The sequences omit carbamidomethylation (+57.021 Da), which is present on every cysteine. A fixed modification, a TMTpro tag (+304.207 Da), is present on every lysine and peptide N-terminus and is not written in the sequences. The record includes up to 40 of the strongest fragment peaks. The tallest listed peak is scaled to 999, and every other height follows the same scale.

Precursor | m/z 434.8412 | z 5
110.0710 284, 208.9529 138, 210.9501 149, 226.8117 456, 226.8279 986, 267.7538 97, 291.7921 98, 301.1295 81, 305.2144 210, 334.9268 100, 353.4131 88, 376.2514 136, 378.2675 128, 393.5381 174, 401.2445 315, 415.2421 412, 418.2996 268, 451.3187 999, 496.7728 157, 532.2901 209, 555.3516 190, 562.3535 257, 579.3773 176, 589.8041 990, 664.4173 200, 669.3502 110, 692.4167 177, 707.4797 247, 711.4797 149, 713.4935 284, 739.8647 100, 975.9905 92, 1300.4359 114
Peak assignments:
y1: 451.3187
y2: 579.3773
b1: 418.2996
b2: 555.3516
b3: 692.4167
b4(2+): 415.2421
b5(2+): 496.7728
b6(2+): 532.2901
b7(2+): 589.8041
b7(3+): 393.5381
b9(2+): 739.8647
y2-NH3: 562.3535
a3: 664.4173
internal-HY: 301.1295
immonium H: 110.0710
whole tag: 305.2144
Candidate: IHHHYADWNLQK, confident, 99%
PTMs: only the fixed ones
Precursor mass error: -1.5 ppm
Protein's organism: Bdellovibrio bacteriovorus
Neutral mass: 2169.170 Da

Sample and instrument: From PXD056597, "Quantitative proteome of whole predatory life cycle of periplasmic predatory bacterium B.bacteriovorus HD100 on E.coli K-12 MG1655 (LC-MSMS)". Taxonomy: Bdellovibrio bacteriovorus HD100. Sample details: strain: HD100 and K-12 MG1655; material: cell pellet; genotype: wild type; medium: Ca/HEPES buffer. The proteins had been digested by trypsin. Data acquired on Orbitrap Fusion Lumos.